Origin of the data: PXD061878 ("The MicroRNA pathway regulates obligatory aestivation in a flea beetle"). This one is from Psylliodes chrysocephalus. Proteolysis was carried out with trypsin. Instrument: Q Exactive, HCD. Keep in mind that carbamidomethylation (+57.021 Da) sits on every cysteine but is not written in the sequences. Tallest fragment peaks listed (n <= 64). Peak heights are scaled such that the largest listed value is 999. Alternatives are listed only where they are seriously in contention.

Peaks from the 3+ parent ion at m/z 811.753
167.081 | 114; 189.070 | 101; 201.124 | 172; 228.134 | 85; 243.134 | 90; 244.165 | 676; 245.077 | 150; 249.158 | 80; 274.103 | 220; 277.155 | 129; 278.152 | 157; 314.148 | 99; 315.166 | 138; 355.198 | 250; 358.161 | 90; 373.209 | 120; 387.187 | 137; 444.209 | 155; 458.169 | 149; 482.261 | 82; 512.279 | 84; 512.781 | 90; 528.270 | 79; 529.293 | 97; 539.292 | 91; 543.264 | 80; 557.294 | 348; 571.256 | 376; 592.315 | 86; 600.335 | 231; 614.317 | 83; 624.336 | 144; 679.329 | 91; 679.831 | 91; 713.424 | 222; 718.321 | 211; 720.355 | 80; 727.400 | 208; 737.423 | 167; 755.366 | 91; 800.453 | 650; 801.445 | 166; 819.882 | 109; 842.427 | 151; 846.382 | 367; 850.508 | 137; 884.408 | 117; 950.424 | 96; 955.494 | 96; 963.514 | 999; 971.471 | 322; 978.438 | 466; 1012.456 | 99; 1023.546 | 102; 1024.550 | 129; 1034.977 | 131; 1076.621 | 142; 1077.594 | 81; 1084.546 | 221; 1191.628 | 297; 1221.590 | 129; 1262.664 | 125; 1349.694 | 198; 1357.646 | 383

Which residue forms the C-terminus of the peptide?
Lysine, written K.

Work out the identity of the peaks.
* 244.17 = y2
* 373.21 = y3
* 600.34 = y5
* 713.42 = y6
* 800.45 = y7
* 963.51 = y8
* 482.26 = y8(2+)
* 1191.63 = y10
* 1262.66 = y11
* 1349.69 = y12
* 315.17 = b3
* 444.21 = b4
* 557.29 = b5
* 614.32 = b6
* 727.40 = b7
* 842.43 = b8
* 971.47 = b9
* 1084.55 = b10
* 1357.65 = b13
* 679.33 = b13(2+)
* 355.20 = y3-18
* 201.12 = internal LS
* 228.13 = internal LN
* 243.13 = internal EI
* 245.08 = internal DE
* 249.16 = internal IY-28
* 274.10 = internal SAD
* 277.16 = internal IY
* 358.16 = internal LDE
* 387.19 = internal LSAD
* 679.83 = b13(2+) isotope

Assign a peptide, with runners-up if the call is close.
ADKEIGLDELSADIYSLNLEPK
How sure: very high
Further peaks fit a co-eluting peptide: CPEALFQPSFLGMESCGIHETVYNSIMK (4+, m/z 812.13): y2 278.15, b4 458.17, b5 571.26, y5 592.32, b6 718.32, b7 846.38, y8 955.49, y10 1221.59